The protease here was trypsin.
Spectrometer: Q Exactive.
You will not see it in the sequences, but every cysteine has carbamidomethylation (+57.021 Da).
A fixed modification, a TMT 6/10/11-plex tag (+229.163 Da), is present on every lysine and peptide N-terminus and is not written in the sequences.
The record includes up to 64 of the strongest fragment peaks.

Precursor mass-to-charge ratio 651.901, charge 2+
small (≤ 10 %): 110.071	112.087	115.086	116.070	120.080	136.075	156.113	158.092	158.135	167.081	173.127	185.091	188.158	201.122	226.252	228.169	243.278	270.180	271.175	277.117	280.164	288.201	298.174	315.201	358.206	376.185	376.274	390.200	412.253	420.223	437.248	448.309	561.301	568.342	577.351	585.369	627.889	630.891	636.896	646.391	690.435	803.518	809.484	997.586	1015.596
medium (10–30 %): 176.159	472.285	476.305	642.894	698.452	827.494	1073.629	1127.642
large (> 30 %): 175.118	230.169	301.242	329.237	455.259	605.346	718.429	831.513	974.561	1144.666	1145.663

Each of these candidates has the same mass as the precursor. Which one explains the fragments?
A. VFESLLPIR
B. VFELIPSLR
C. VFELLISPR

B
How many b and y ions match? 9 for A, 13 for B and 11 for C.

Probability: 99%
Peak annotations: immonium R-NH3 = 112.09, immonium F = 120.08, y1-NH3 = 158.09, int PS-H2O = 167.08, int SL-CO = 173.13, y1 = 175.12, int PS = 185.09, int SL = 201.12, intact tag = 230.17, y2-NH3 = 271.18, int FE = 277.12, int IPS-H2O = 280.16, y2 = 288.20, int IPS = 298.17, a1 = 301.24, b1 = 329.24, y3-NH3 = 358.21, int FEL = 390.20, a2 = 448.31, y4-NH3 = 455.26, y4 = 472.29, b2 = 476.31, y5-NH3 = 568.34, a3 = 577.35, y5 = 585.37, b3 = 605.35, p-H2O^2+ = 642.89, a4 = 690.44, y6 = 698.45, b4 = 718.43, a5 = 803.52, y7-H2O = 809.48, y7 = 827.49, b5 = 831.51, y8 = 974.56, b7-H2O = 997.59, b7 = 1015.60